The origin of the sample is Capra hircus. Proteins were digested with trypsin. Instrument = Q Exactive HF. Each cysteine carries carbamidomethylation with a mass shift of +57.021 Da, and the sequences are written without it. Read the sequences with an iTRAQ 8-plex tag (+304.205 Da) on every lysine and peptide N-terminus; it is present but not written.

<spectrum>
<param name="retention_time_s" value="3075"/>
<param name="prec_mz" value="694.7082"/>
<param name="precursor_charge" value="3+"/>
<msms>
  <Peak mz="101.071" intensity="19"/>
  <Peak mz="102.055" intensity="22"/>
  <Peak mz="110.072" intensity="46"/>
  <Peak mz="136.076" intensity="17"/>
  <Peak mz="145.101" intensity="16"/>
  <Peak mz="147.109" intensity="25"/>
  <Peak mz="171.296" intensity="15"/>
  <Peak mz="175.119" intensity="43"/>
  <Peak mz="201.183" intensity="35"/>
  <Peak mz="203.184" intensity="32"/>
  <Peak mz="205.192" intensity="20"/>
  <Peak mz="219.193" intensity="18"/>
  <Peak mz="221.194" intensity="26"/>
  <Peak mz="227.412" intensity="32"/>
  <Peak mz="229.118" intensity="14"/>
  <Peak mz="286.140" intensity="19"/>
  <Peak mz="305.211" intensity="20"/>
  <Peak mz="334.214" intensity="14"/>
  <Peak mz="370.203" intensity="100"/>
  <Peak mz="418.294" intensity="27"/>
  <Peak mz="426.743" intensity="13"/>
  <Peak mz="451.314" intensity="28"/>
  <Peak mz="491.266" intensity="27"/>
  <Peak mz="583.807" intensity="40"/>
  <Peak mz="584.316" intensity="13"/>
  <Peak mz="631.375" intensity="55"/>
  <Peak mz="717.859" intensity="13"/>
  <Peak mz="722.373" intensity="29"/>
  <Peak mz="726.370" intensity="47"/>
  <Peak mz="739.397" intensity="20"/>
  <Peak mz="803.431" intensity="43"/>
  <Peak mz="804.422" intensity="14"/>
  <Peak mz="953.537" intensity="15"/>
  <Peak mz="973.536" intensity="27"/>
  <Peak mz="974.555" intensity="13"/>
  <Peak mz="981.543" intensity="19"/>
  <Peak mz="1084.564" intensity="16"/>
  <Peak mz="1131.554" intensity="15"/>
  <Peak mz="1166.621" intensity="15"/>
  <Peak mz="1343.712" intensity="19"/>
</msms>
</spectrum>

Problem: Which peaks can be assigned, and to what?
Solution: 101.07 imm(Q); 102.06 imm(E); 136.08 imm(Y); 175.12 y1+; 229.12 int. DL; 286.14 int. LGD; 305.21 intact tag; 370.20 b3++; 426.74 b4++; 491.27 b5++; 583.81 b7++; 631.38 y5+; 717.86 b10-NH3++; 722.37 b3-NH3+; 726.37 b10++; 739.40 b3+; 803.43 y7+; 953.54 a5+; 973.54 y9+; 981.54 b5+; 1084.56 y10-NH3+; 1166.62 b7+; 1343.71 y12+

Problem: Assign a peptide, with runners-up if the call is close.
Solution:
1) RYDLEQGLGDLLTER (prob. 99%)

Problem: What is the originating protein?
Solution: E3 ubiquitin protein ligase (A0A8C2Y1M8), residues 110 to 124 (shared; other genes: 2).

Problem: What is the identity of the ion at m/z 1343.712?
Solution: The peak at m/z 1343.712 belongs to y12+, i.e. the last 12 residues (LEQGLGDLLTER), charge 1+.

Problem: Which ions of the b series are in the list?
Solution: b3, b4, b5, b7 and b10.

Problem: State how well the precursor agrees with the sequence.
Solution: With a calculated m/z of 694.7093, the error comes to -1.5 ppm.